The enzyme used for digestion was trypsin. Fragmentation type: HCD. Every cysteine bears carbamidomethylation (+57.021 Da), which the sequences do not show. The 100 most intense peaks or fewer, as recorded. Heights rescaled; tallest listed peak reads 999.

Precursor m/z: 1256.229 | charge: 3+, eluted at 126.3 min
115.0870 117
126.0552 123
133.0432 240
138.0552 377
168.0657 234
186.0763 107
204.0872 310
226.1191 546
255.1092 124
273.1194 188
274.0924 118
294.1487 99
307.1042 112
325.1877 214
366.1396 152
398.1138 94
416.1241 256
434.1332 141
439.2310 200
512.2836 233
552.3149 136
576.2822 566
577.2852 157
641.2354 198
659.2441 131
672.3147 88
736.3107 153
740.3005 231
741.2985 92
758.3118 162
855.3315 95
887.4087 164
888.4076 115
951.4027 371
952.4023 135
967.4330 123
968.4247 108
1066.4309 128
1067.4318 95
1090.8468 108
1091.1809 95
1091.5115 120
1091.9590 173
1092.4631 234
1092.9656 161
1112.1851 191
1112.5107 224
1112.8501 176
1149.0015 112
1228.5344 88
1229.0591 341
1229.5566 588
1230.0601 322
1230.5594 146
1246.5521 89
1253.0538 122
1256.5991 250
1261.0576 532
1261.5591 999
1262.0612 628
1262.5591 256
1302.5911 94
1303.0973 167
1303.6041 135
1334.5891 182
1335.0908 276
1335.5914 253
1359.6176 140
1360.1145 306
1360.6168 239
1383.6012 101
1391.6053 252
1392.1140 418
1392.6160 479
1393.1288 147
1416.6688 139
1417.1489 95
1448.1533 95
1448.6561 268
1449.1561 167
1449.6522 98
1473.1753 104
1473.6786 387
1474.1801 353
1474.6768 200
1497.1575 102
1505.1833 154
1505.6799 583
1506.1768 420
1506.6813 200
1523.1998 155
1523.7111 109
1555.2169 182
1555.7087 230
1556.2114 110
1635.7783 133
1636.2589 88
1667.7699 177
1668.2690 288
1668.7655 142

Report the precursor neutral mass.
By the relation M = (m/z − 1.00728) × 3, M is 3765.665 Da.

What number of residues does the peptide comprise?
It has 32 residues.

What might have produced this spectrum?
EGSCPQVNINFPQLGLCRDQCQVDSQCPGQM[+15.9949]K (0.99)

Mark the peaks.
133.0432,imm C(cam)
294.1487,y2+
325.1877,internal PQV
416.1241,b4-H2O+
434.1332,b4+
439.2310,internal PQVN
512.2836,y5-CH4SO+
552.3149,internal PQVNI
576.2822,y5+
577.2852,y5+ isotope
641.2354,b6-H2O+
659.2441,b6+
672.3147,y6-CH4SO+
736.3107,y6+
740.3005,b7-H2O+
741.2985,b7-H2O+ isotope
758.3118,b7+
855.3315,b8-NH3+
887.4087,y8-CH4SO+
888.4076,y8-CH4SO+ isotope
951.4027,y8+
952.4023,y8+ isotope
967.4330,b9-H2O+
968.4247,b9-NH3+
1066.4309,y9+
1067.4318,y9+ isotope
1091.9590,y18++
1092.4631,y18++ isotope
1092.9656,y18++ 2nd isotope
1228.5344,b11-H2O+
1229.0591,y21-CH4SO++
1229.5566,y11-CH4SO+
1230.5594,y11-CH4SO+ isotope
1246.5521,b11+
1261.0576,y21++
1261.5591,y21++ isotope
1262.0612,y21++ 2nd isotope
1262.5591,y21++ 3rd isotope
1302.5911,y22-CH4SO++
1303.0973,y22-CH4SO++ isotope
1303.6041,y22-CH4SO++ 2nd isotope
1334.5891,y22++
1335.0908,y22++ isotope
1335.5914,y22++ 2nd isotope
1359.6176,y23-CH4SO++
1360.1145,y23-CH4SO++ isotope
1360.6168,y23-CH4SO++ 2nd isotope
1391.6053,y23++
1392.1140,y23++ isotope
1392.6160,y23++ 2nd isotope
1393.1288,y23++ 3rd isotope
1448.1533,y24++
1448.6561,y24++ isotope
1449.1561,y24++ 2nd isotope
1449.6522,y24++ 3rd isotope
1473.1753,y25-CH4SO++
1505.1833,y25++

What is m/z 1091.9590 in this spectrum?
The signal at m/z 1091.9590 corresponds to y18++, namely the last 18 residues (GLCRDQCQVDSQCPGQMK), charge 2+.

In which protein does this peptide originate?
WAP four-disulfide core domain protein 2 (WFDC2, Q14508), residues 77 to 108.

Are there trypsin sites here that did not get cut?
1 left uncut: after R18.

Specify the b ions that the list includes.
b4, b6, b7 and b11.